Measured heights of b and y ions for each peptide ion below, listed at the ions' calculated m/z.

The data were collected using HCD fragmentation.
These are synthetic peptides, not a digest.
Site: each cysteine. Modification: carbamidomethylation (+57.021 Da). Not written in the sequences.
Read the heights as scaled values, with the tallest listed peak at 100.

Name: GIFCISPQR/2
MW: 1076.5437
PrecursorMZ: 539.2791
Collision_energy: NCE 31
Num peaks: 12
171.113 16 b2
175.119 8 y1
303.178 2 y2
318.181 11 b3
380.692 10 y6(2+)
400.230 32 y3
454.226 17 y7(2+)
478.212 6 b4
487.262 100 y4
600.346 98 y5
760.377 75 y6
907.445 53 y7

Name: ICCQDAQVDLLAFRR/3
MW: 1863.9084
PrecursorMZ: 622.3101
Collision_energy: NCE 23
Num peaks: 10
274.122 36 b2
388.250 4 y6(2+)
434.153 4 b3
559.327 2 y9(2+)
594.846 10 y10(2+)
652.359 13 y11(2+)
716.389 16 y12(2+)
775.494 1 y6
796.404 100 y13(2+)
876.419 20 y14(2+)

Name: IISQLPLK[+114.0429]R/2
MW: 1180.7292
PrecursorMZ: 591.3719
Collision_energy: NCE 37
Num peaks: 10
175.119 20 y1
227.175 19 b2
314.200 11 y4(2+)
417.257 6 y2
442.266 7 b4
530.341 5 y3
627.394 100 y4
740.478 20 y5
868.536 8 y6
955.568 86 y7

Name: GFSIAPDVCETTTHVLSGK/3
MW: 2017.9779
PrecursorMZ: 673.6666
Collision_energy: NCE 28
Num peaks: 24
147.113 2 y1
204.134 3 y2
205.097 10 b2
291.166 10 y3
292.129 13 b3
404.250 7 y4
405.213 2 b4
476.250 2 b5
503.319 3 y5
616.801 3 y11(2+)
640.378 4 y6
666.335 10 y12(2+)
723.848 5 y13(2+)
741.425 3 y7
772.375 100 y14(2+)
807.893 59 y15(2+)
842.473 5 y8
864.435 6 y16(2+)
907.951 12 y17(2+)
943.521 7 y9
1072.563 6 y10
1232.594 11 y11
1331.662 2 y12
1543.742 2 y14

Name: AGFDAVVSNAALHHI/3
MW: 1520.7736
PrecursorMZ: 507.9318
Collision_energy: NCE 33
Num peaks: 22
129.066 28 b2
132.102 32 y1
269.161 42 y2
276.134 9 b3
331.193 4 y6(2+)
388.214 13 y7(2+)
391.161 33 b4
406.220 46 y3
431.730 14 y8(2+)
462.198 10 b5
481.264 29 y9(2+)
519.304 21 y4
530.799 12 y10(2+)
561.267 8 b6
566.317 16 y11(2+)
590.341 38 y5
623.831 14 y12(2+)
661.378 35 y6
775.421 29 y7
862.453 100 y8
961.521 60 y9
1060.590 6 y10

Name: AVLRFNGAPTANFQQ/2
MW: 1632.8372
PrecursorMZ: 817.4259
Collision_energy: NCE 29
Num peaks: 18
147.076 35 y1
171.113 5 b2
275.135 14 y2
422.203 6 y3
440.298 6 b4
606.828 7 b12(2+)
680.362 20 b13(2+)
701.409 10 b6
744.391 10 b14(2+)
758.431 8 b7
805.384 27 y7
829.468 100 b8
933.442 3 y9
1027.568 14 b10
1098.605 23 b11
1212.648 36 b12
1359.717 25 b13
1487.775 11 b14

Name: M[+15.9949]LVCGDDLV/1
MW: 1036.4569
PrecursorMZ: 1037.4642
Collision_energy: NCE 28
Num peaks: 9
261.127 57 b2
360.195 100 b3
520.226 23 b4
577.247 5 b5
678.276 59 y6
692.274 15 b6
777.345 17 y7
807.301 39 b7
920.385 23 b8

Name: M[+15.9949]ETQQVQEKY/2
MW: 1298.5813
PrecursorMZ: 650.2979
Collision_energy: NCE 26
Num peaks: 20
182.081 8 y1
277.085 75 b2
310.176 49 y2
378.133 23 b3
439.219 46 y3
461.735 3 y7(2+)
506.192 16 b4
512.259 7 y8(2+)
559.761 8 b9(2+)
567.277 65 y4
634.250 33 b5
666.346 47 y5
733.319 45 b6
794.404 40 y6
861.377 22 b7
922.463 40 y7
990.420 34 b8
1023.511 100 y8
1118.515 2 b9
1152.553 15 y9

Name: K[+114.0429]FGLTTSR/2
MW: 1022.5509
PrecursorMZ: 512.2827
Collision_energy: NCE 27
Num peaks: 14
175.119 3 y1
262.151 3 y2
363.199 5 y3
390.214 18 b2
391.214 3 y7(2+)
447.235 5 b3
464.246 20 y4
560.319 7 b4
577.330 8 y5
634.352 100 y6
661.367 2 b5
762.414 1 b6
781.420 30 y7
849.446 1 b7